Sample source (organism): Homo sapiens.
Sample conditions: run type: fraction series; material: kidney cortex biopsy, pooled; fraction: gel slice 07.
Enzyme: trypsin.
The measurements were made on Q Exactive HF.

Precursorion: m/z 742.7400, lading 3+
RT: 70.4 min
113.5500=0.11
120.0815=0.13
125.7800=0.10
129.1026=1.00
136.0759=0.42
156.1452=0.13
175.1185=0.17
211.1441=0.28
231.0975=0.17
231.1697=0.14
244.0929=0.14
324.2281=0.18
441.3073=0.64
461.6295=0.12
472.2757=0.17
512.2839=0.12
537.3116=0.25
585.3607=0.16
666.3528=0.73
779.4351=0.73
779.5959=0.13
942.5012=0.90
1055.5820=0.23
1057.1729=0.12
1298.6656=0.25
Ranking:
#1 TEKLLETIDQLYLEYAKR, probability 0.99
PTMs: none; Theoretical neutral mass: 2225.1943 Da; Mass error: +1.7 ppm; Intensity explained: 58%; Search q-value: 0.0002; From protein: Alpha-actinin-1 (ACTN1, P12814); Protein's organism: Homo sapiens; Observed mass: 2225.198 Da
Explained peaks:
- immonium Y, 136.0759
- y1, 175.1185
- b2, 231.0975
- int(DQ), 244.0929
- b4, 472.2757
- y4, 537.3116
- b5, 585.3607
- y5, 666.3528
- y6, 779.4351
- y7, 942.5012
- y8, 1055.5820
- y10, 1298.6656